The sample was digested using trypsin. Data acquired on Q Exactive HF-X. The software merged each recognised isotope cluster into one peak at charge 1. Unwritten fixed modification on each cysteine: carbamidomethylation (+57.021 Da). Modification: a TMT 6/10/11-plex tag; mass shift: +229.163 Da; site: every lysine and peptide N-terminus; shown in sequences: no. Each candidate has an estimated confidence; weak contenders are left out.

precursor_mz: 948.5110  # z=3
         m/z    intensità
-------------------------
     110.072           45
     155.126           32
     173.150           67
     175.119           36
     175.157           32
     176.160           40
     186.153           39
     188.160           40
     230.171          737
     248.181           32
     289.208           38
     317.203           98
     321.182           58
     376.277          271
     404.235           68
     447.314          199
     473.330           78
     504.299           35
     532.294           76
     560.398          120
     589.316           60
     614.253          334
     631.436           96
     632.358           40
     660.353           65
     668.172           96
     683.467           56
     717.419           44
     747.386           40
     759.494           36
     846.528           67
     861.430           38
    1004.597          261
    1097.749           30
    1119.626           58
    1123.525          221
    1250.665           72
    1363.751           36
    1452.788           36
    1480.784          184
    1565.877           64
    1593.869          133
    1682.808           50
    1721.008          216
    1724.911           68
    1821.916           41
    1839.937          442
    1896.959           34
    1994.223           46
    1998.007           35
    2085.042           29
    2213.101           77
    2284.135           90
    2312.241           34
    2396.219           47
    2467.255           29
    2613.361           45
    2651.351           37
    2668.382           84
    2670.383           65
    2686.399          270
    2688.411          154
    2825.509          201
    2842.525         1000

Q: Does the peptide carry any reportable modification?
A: No.

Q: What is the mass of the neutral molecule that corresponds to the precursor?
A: It is 2842.511 Da, since (m/z − 1.00728) × 3 gives that value.

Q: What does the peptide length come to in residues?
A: The peptide has 21 residues.

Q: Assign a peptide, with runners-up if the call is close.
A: SSQGASNFDKLMDGTSQALAK
P(correct): 99%

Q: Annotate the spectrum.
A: cleaved tag (230.171), b13 (1839.937), y1 (376.277), y8 (1004.597), b9 (1123.525), y12 (1721.008), y2 (447.314), b10 (1480.784), b11 (1593.869), y3 (560.398), b1 (317.203), y4 (631.436), b18 (2284.135), b17 (2213.101), b3 (532.294), y10 (1250.665), b2 (404.235), b12 (1724.911), y6 (846.528), b5 (660.353), a11 (1565.877), b4 (589.316), y9 (1119.626), int DKLM (717.419), b13-18 (1821.916), a5 (632.358), b6 (747.386), b7 (861.430), a1 (289.208), a10 (1452.788), y11 (1363.751), y5 (759.494), b15 (1998.007), a3 (504.299), y18 (2312.241), b14 (1896.959), b16 (2085.042)